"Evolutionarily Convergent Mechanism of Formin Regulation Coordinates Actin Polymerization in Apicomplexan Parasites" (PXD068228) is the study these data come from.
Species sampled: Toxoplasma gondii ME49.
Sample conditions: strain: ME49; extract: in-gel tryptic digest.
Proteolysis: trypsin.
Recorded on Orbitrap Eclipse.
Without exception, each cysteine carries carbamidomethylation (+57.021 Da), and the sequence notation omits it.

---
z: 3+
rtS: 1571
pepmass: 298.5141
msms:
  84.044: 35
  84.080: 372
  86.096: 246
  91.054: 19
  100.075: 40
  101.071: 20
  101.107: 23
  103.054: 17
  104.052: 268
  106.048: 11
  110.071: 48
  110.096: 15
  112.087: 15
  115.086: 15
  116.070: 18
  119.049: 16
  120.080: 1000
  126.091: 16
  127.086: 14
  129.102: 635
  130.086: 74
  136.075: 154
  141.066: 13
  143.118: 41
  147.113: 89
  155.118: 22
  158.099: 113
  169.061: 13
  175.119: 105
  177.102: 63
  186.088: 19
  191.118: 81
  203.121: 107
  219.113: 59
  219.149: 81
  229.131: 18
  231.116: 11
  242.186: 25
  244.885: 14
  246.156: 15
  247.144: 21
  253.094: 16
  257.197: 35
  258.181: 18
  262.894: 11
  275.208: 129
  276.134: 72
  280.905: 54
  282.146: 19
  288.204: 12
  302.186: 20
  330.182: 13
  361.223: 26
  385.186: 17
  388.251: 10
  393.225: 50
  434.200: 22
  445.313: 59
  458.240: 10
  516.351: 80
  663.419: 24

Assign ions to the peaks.
y1 +K: 147.11
y2 +K: 275.21
y4 +GI: 445.31
y5 +A: 516.35
y6 +F: 663.42
b2 +MV: 231.12
y1-H2O: 129.10
y1-NH3: 130.09
y2-H2O: 257.20
y2-NH3: 258.18
a2: 203.12
FA-CO internal: 191.12
FA internal: 219.11
VF-CO internal: 219.15
IK internal: 242.19
VF internal: 247.14
FAG internal: 276.13
immonium K-NH3: 84.08
immonium L/I: 86.10
immonium K: 101.11
immonium M: 104.05
immonium F: 120.08

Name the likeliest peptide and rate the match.
#1 MVFAGIKK [almost certain, 98%]

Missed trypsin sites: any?
1, C-terminal to K7.

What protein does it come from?
Cytochrome c, putative (TGME49_219750, A0A125YIF5), residues 91 to 98.

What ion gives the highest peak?
m/z: 120.080 | Ion: immonium F | Description: the immonium ion of phenylalanine